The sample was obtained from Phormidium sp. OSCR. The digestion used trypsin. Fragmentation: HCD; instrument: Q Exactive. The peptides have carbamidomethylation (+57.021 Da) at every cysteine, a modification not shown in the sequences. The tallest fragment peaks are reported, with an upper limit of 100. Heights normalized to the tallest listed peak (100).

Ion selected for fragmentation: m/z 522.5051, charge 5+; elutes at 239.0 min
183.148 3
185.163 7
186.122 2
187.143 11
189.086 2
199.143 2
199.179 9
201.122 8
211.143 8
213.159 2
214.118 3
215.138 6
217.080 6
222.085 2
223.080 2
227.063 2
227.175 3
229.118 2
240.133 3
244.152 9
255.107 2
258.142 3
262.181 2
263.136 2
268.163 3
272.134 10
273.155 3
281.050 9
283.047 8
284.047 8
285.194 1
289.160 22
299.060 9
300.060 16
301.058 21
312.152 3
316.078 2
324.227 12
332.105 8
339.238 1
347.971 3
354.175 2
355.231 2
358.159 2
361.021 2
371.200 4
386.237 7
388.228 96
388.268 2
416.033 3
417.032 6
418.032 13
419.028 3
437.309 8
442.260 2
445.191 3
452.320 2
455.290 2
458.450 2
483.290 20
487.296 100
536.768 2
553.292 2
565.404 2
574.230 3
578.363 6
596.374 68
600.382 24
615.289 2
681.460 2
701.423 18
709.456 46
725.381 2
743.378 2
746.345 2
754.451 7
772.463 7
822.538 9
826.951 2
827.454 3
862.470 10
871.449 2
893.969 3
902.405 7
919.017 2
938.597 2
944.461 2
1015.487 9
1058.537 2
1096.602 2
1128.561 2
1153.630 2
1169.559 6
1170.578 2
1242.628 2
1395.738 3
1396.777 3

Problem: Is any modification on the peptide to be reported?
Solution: No, none.

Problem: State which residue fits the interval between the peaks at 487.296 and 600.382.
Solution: Peak-to-peak difference 113.086; matches leucine or isoleucine (L/I), residue mass 113.084.

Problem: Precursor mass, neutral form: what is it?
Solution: Evaluating 5 × (m/z − 1.00728) gives 2607.489 Da.

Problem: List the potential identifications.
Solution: SGKPLLIISEDIEKEALATLVVNR (secure, 99%)

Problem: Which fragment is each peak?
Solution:
| m/z | ion |
|---|---|
| 289.160 | y2 |
| 388.228 | y3 |
| 487.296 | y4 |
| 244.152 | y4(2+) |
| 600.382 | y5 |
| 701.423 | y6 |
| 772.463 | y7 |
| 893.969 | y16(2+) |
| 273.155 | b3 |
| 483.290 | b5 |
| 596.374 | b6 |
| 709.456 | b7 |
| 355.231 | b7(2+) |
| 822.538 | b8 |
| 455.290 | b9(2+) |
| 1153.630 | b11 |
| 826.951 | b15(2+) |
| 862.470 | b16(2+) |
| 919.017 | b17(2+) |
| 272.134 | y2-17 |
| 371.200 | y3-17 |
| 754.451 | y7-18 |
| 578.363 | b6-18 |
| 681.460 | a7 |
| 183.148 | PL-28 internal |
| 185.163 | LV-28 internal |
| 186.122 | GK internal |
| 187.143 | TL-28 internal |
| 189.086 | SE-28 internal |
| 199.143 | VV internal |
| 199.179 | LL-28 internal |
| 201.122 | IS internal |
| 211.143 | PL internal |
| 213.159 | LV internal |
| 214.118 | VN internal |
| 215.138 | TL internal |
| 217.080 | SE internal |
| 227.175 | LL internal |
| 229.118 | DI internal |
| 240.133 | EK-18 internal |
| 258.142 | EK internal |
| 324.227 | PLL internal |
| 332.105 | SED internal |
| 339.238 | KPL internal |
| 358.159 | EDI internal |
| 437.309 | PLLI internal |
| 442.260 | KEAL internal |
| 445.191 | ISED internal |
| 452.320 | KPLL internal |
| 827.454 | b15(2+) M+1 |

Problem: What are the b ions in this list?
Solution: b3, b5, b6, b7, b8, b9, b11, b15, b16 and b17.

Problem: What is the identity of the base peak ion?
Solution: m/z 487.296 is assigned as y4, that is, the last 4 residues (VVNR), charge 1+.

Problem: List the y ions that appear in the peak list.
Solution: y2, y3, y4, y5, y6, y7 and y16.

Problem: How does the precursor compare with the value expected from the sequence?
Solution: The computed m/z is 522.5042; the error is therefore +1.7 ppm.